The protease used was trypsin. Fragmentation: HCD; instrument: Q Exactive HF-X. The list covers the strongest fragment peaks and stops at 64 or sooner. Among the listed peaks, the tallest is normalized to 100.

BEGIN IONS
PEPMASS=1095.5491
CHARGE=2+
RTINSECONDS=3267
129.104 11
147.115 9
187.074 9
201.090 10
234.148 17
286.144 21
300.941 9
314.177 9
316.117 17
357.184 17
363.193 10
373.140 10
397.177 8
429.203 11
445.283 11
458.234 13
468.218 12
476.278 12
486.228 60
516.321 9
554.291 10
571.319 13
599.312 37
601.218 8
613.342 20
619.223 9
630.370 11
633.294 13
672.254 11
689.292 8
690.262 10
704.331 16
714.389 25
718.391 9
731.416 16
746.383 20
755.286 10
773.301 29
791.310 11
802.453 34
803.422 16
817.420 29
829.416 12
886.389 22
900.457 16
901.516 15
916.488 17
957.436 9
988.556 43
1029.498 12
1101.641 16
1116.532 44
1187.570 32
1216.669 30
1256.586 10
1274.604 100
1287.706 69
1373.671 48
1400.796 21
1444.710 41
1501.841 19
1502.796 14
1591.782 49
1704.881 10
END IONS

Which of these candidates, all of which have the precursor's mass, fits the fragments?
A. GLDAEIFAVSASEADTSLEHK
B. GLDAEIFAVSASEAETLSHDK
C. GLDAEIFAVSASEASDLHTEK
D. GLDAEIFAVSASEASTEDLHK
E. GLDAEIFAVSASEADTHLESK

Option E: GLDAEIFAVSASEADTHLESK. The number of matched b and y ions is 18 for A, 16 for B, 16 for C, 16 for D and 21 for E.

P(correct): 99%
Ion assignments:
* 129.104 = y1-H2O
* 147.115 = y1
* 187.074 = int(DA)
* 201.090 = int(AE)
* 234.148 = y2
* 286.144 = b3
* 314.177 = int(AEI)
* 316.117 = int(DAE)
* 357.184 = b4
* 363.193 = y3
* 429.203 = int(LDAE)
* 458.234 = a5
* 468.218 = b5-H2O
* 476.278 = y4
* 486.228 = b5
* 571.319 = a6
* 599.312 = b6
* 613.342 = y5
* 714.389 = y6
* 718.391 = a7
* 746.383 = b7
* 817.420 = b8
* 829.416 = y7
* 900.457 = y8
* 916.488 = b9
* 1029.498 = y9
* 1116.532 = y10
* 1187.570 = y11
* 1256.586 = y12-H2O
* 1274.604 = y12
* 1373.671 = y13
* 1444.710 = y14
* 1591.782 = y15
* 1704.881 = y16